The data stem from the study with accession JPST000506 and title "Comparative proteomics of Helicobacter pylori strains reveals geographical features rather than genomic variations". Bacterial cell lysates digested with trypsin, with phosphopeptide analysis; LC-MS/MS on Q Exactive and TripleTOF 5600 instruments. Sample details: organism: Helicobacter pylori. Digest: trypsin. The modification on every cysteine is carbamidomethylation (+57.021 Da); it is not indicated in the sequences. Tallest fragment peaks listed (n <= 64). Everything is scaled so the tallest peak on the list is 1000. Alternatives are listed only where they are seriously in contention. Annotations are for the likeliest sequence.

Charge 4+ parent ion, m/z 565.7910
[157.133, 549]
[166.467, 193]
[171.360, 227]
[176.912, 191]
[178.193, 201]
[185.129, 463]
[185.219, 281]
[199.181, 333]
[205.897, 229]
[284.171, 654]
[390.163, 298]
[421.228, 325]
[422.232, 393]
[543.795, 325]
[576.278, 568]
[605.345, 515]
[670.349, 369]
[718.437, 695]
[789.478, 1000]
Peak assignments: 284.171 y2 +HK; 421.228 y3 +H; 605.345 y5 +AL; 718.437 y6 +L; 789.478 y7 +A; 157.133 internal AL-CO; 185.129 internal AL
Hits:
1) M(+15.99)TDQLHETLDSALALALHHK (low, 45%)
2) M(+15.99)TDQLHETLDSAIALALHHK (low, 45%)
Measured neutral mass: 2259.135 Da